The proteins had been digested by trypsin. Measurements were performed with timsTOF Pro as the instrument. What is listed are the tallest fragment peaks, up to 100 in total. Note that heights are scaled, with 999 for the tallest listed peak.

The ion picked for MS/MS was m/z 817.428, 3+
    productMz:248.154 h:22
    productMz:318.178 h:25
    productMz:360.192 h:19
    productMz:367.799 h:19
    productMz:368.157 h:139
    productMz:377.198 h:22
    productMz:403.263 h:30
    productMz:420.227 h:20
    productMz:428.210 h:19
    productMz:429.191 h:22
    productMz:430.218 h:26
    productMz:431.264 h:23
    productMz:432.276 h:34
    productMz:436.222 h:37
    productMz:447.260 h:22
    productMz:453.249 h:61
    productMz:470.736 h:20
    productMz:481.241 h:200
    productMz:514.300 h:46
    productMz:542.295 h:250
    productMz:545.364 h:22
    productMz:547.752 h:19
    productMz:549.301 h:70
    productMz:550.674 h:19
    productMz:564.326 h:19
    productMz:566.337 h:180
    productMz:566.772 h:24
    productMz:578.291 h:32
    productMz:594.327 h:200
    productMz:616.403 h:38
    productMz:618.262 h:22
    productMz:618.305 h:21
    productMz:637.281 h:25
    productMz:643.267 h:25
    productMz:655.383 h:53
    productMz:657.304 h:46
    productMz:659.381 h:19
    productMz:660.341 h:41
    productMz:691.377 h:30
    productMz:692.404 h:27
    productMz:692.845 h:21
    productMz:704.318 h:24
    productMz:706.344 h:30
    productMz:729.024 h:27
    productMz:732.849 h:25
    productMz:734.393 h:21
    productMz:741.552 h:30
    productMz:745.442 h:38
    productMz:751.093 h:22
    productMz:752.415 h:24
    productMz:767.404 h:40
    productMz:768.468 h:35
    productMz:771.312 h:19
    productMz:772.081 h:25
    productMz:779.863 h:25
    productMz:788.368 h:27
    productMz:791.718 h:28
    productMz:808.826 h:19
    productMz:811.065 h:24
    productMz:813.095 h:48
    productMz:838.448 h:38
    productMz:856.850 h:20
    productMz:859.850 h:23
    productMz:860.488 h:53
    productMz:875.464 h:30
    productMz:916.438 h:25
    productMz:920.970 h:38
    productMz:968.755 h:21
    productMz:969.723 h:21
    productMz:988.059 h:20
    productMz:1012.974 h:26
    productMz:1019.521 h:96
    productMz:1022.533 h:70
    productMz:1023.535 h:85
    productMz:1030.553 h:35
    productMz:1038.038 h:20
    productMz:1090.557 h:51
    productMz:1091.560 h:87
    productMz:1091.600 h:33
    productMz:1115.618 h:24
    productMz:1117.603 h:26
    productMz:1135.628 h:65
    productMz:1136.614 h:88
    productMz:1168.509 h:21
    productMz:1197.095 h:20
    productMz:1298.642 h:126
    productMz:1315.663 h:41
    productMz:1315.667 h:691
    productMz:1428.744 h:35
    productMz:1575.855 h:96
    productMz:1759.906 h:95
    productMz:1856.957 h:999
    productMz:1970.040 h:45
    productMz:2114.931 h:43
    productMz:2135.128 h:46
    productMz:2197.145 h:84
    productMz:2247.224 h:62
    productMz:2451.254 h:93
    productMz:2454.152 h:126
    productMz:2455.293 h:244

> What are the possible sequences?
{"YGFLLPPSFIPQAC(cam)NEALLATK": "confident, 99%"}

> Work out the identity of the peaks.
- 368.157: b3
- 431.264: internal-GFLL
- 432.276: y4
- 453.249: a4
- 481.241: b4
- 542.295: internal-PPSFI
- 545.364: y5
- 566.337: a5
- 594.327: b5
- 616.403: y6
- 691.377: b6
- 745.442: y7
- 875.464: b8
- 1019.521: y9
- 1022.533: b9
- 1023.535: b9 iso1
- 1090.557: y10
- 1117.603: b10-H2O
- 1135.628: b10
- 1298.642: y12-NH3
- 1315.667: y12
- 1428.744: y13
- 1759.906: y16
- 1856.957: y17
- 1970.040: y18